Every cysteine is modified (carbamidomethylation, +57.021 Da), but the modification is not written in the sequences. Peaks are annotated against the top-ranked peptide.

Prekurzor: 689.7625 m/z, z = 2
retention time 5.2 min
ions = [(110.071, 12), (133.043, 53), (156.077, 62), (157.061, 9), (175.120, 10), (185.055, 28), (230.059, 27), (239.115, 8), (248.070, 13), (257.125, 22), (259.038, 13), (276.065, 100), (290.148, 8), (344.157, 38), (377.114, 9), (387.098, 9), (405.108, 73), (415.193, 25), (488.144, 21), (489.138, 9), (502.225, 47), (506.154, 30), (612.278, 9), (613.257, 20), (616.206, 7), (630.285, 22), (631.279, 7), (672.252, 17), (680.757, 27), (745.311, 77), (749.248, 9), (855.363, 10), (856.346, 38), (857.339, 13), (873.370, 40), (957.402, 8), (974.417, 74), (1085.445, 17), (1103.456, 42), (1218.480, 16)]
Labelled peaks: 110.071 immonium H | 133.043 a1 | 156.077 y1 | 239.115 y2-H2O | 248.070 a2 | 257.125 y2 | 276.065 b2 | 344.157 y3 | 377.114 a3 | 387.098 b3-H2O | 405.108 b3 | 415.193 y4 | 488.144 b4-H2O | 502.225 y5 | 506.154 b4 | 612.278 y6-H2O | 613.257 y6-NH3 | 616.206 b5-H2O | 630.285 y6 | 680.757 p-H2O++ | 745.311 y7 | 749.248 b6 | 855.363 y8-H2O | 856.346 y8-NH3 | 873.370 y8 | 974.417 y9 | 1085.445 y10-H2O | 1103.456 y10 | 1218.480 y11
Call: CDETQDQSASTH, 0.99
Elemental formula: C51H79N17O26S | Monoisotopic mass: 1377.5103 Da | Precursor error: +0.1 ppm | Explained intensity: 86% | Bonds covered: 11 of 11 | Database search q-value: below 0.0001 | Protein: Stomatin-like protein 2, mitochondrial (A0A109QW83) | Residues: 338-349 | Taxon: Scophthalmus maximus | Neutral mass: 1377.510 Da

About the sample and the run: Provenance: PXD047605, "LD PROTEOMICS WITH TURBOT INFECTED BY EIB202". Organism: Scophthalmus maximus. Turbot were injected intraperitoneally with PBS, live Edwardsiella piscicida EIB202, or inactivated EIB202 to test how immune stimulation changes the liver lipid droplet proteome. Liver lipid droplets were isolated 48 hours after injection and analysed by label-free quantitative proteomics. Experimental condition: material: liver lipid droplets; time: 48 hours post-injection; treatment: PBS injection (control). Protein digestion was performed with trypsin. The peptide ions were fragmented by HCD; the mass spectrometer was Q Exactive HF.